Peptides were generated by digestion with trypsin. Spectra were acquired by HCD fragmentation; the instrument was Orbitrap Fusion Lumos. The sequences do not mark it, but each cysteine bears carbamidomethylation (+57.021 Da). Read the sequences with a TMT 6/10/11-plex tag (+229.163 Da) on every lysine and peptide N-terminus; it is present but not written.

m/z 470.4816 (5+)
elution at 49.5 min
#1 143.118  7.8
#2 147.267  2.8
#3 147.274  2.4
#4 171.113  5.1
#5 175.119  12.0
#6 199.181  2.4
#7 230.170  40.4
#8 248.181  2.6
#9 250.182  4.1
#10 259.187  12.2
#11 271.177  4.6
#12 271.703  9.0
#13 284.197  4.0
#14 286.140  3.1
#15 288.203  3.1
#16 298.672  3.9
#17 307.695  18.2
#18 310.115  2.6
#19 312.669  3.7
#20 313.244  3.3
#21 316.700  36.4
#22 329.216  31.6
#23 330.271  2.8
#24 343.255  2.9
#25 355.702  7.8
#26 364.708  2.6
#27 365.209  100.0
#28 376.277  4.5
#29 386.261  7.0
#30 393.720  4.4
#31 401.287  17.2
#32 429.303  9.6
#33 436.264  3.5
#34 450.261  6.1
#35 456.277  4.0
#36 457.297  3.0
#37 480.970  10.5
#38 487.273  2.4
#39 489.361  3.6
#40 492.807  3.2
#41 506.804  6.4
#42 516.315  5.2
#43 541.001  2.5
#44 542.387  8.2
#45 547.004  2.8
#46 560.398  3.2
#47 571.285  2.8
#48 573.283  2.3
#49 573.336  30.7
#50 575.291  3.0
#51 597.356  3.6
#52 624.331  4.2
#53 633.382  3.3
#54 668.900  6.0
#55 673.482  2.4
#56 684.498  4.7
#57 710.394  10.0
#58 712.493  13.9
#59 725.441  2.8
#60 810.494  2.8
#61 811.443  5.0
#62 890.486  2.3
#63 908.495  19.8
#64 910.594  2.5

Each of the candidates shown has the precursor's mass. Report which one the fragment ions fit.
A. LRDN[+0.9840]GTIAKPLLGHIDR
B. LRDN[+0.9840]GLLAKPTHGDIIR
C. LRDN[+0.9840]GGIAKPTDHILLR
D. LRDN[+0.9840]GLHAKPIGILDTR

B fits best. The matched b and y ions number 11 for A, 22 for B, 10 for C and 9 for D.

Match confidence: confident, 99%
Annotation: 143.118 is internal GL-CO, 171.113 is internal GL, 175.119 is y1, 230.170 is intact tag, 250.182 is b2++, 271.177 is y2-NH3, 284.197 is internal GLL, 286.140 is internal N[+0.9840]GL, 288.203 is y2, 307.695 is b3++, 310.115 is internal HGD, 343.255 is b1, 355.702 is y6++, 365.209 is b4++, 393.720 is b5++, 401.287 is y3, 429.303 is internal AK, 450.261 is b6++, 480.970 is b9+++, 506.804 is b7++, 516.315 is y4, 542.387 is internal LAK, 547.004 is b11+++, 573.336 is y5, 597.356 is b3-NH3, 633.382 is y9++, 668.900 is y10++, 710.394 is y6, 725.441 is y11++, 810.494 is y13++, 811.443 is y7, 890.486 is y8-H2O, 908.495 is y8